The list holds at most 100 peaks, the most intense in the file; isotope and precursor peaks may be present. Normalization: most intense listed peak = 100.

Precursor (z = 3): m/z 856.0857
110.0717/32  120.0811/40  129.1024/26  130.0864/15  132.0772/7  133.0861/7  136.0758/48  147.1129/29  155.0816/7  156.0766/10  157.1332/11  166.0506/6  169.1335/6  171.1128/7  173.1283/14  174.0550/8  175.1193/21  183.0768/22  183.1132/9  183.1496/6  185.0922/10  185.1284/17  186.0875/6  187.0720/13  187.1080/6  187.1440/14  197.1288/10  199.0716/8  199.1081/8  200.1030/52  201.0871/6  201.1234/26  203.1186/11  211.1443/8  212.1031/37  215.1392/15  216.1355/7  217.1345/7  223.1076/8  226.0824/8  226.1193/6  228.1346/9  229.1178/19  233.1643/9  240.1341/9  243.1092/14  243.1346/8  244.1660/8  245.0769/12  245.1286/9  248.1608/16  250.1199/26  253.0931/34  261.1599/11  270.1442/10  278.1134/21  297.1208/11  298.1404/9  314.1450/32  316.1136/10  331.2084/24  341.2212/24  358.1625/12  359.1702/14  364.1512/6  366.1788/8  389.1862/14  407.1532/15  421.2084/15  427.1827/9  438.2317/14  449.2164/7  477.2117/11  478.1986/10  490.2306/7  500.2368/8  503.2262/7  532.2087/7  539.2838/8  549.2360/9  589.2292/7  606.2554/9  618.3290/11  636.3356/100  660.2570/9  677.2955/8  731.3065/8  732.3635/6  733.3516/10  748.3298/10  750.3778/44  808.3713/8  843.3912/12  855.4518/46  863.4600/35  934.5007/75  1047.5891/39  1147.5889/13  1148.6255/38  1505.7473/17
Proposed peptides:
- AQNYEAALEDANQTIALNPTW[Trp->Kynurenin]TK, probability 0.90
Mass error: +0.2 ppm
Intensity explained: 63%
Neutral mass: 2565.235 Da
Residues the ladder does not order: A1-Q2, L8-Q13
Peak identities: 636.34 (y5), 934.50 (y8), 200.10 (b2), 136.08 (immonium Y), 750.38 (y6), 1047.59 (y9), 1148.63 (y10), 212.10 (int(NP)), 863.46 (y7), 314.15 (b3), 147.11 (y1), 129.10 (y1-18), 250.12 (int(NY-28)), 183.08 (b2-17), 278.11 (int(NY)), 185.13 (int(AL)), 248.16 (y2), 421.21 (y3-17), 407.15 (int(NYE)), 215.14 (int(TI)), 130.09 (y1-17), 187.14 (int(TI-28)), 243.11 (int(QN)), 438.23 (y3), 187.07 (int(DA)), 358.16 (int(LED)), 843.39 (b8-18), 245.08 (int(ED)), 157.13 (int(AL-28)), 477.21 (b4), 618.33 (y5-18), 297.12 (b3-17), 748.33 (b7), 733.35 (y6-17), 270.14 (y4^2), 316.11 (int(EDA)), 197.13 (int(TI-18)), 606.26 (b5), 660.26 (b6-17), 228.13 (int(LN)), 677.30 (b6), 243.13 (int(LE)), 199.11 (int(PT)), 539.28 (y4), 731.31 (b7-17), 449.22 (a4), 589.23 (b5-17), 171.11 (int(PT-28)), 503.23 (int(NPTW[Trp->Kynurenin])), 490.23 (int(PTW[Trp->Kynurenin]T)), 732.36 (y6-18), 201.09 (int(EA)), 364.15 (int(YEA)), 186.09 (int(AN))

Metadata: Species listed for the study: Spodoptera frugiperda and Trichoplusia ni. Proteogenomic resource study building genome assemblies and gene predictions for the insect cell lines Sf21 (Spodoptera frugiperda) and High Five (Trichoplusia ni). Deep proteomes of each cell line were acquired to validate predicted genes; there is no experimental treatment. Experimental condition: strain: Sf21; material: cells; extract: tryptic peptides, high pH reversed-phase prefractionated; method: MaxQuant Andromeda peak list, HCD FTMS. Cleaved with trypsin. Fragments with a clear isotope pattern were recalculated as singly charged ions.